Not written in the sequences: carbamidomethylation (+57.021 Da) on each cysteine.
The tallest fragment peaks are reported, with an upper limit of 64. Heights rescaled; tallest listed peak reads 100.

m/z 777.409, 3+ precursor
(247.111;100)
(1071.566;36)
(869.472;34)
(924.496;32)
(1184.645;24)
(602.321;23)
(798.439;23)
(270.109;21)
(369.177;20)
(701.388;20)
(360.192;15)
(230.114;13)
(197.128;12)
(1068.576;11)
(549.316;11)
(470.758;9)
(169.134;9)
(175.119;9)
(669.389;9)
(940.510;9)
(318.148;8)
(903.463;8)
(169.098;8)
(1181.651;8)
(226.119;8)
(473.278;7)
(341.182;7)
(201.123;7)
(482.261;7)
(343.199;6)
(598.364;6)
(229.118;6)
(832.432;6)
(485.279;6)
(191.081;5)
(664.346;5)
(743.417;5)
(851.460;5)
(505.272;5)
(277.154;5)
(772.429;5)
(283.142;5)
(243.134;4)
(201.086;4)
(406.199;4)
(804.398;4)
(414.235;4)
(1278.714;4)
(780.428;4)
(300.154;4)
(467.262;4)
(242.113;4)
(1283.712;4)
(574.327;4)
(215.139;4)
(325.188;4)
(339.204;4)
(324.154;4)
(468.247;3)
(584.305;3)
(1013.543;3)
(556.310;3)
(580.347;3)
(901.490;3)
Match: TQLAALAEAAAGLPVYLEVMAPM
Confidence: almost certain
Elemental formula: C105H172N24O31S2
Backbone bonds with an ion: 14 of 22
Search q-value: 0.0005
Source protein: Phosphoenolpyruvate-protein phosphotransferase (ptsI, A0ABY3ZB37)
Position in protein: 365-387
Taxon: Streptomyces rimosus
Stretches of unproven order: T1-Q2, A11-G12, V15-M20, P22-M23
Peak identities:
247.111	y2 +PM
318.148	y3 +A
230.114	b2 +TQ
343.199	b3 +L
414.235	b4 +A
485.279	b5 +A
598.364	b6 +L
669.389	b7 +A
798.439	b8 +E
869.472	b9 +A
940.510	b10 +A
1068.576	b12 +AG
1181.651	b13 +L
1278.714	b14 +P
325.188	b3-H2O
467.262	b5-H2O
468.247	b5-NH3
580.347	b6-H2O
780.428	b8-H2O
851.460	b9-H2O
339.204	int AGLP
360.192	int PVY
406.199	int YLE
473.278	int LPVY
602.321	int PVYLE
701.388	int PVYLEV

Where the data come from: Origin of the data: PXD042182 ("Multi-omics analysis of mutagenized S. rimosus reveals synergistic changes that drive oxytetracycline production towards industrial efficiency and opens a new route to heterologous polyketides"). Biological source: Streptomyces rimosus subsp. rimosus. The sample: material: cells. enzyme=trypsin. Which instrument? Q Exactive HF. Multiply charged fragments may be listed at their singly charged m/z, since the data were charge-deconvoluted.